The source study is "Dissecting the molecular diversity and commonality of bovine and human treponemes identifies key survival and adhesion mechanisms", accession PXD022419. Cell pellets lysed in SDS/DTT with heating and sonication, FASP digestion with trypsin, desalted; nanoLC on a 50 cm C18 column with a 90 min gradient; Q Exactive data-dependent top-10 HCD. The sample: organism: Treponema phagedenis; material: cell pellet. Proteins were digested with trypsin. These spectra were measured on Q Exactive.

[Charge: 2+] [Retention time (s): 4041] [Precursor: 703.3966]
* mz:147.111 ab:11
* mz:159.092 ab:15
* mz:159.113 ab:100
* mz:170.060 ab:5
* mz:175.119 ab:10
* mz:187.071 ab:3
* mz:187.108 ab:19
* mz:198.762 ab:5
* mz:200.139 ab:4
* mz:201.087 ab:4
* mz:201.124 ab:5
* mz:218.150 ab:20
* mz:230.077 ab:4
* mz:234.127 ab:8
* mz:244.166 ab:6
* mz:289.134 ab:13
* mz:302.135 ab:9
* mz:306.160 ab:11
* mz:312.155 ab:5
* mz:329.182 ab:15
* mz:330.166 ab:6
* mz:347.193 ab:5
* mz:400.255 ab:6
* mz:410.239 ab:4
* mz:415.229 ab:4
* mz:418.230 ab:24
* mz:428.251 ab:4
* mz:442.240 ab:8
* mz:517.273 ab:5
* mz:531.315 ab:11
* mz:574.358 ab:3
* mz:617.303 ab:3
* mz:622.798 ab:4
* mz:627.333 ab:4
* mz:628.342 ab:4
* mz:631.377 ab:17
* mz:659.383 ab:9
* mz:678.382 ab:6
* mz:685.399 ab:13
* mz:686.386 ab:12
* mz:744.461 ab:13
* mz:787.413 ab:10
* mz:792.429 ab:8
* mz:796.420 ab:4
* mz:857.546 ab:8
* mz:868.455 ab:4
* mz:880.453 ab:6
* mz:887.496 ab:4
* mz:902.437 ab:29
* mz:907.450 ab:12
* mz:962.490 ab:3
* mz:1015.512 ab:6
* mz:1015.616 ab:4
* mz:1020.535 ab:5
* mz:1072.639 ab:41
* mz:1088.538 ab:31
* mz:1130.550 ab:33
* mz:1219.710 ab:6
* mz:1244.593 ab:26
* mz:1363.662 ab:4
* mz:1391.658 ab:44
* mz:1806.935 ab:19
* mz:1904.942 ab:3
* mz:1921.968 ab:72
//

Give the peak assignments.
ion	m/z
y1+ +K	147.111
y6+	574.358
y7+ +G	631.377
y8+ +L	744.461
y9+ +L	857.546
y11+ +GT	1015.616
y12+ +G	1072.639
y13+ +F	1219.710
a2+	306.160
immonium W	159.092

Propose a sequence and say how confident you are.
WFGGTLLGTGGLVK, near certain
Likely interfering peptide: SVDAVRPFTDIDNFIAEAK (3+, m/z 703.36): b2+ 187.108, y2+ 218.150, b3+ 302.135, y3+ 347.193, y4+ 418.230, y5+ 531.315, b6+ 628.342, y6+ 678.382, y7+ 792.429, y8+ 907.450, y9+ 1020.535, b10+ 1088.538, y16+ 1806.935, y17+ 1921.968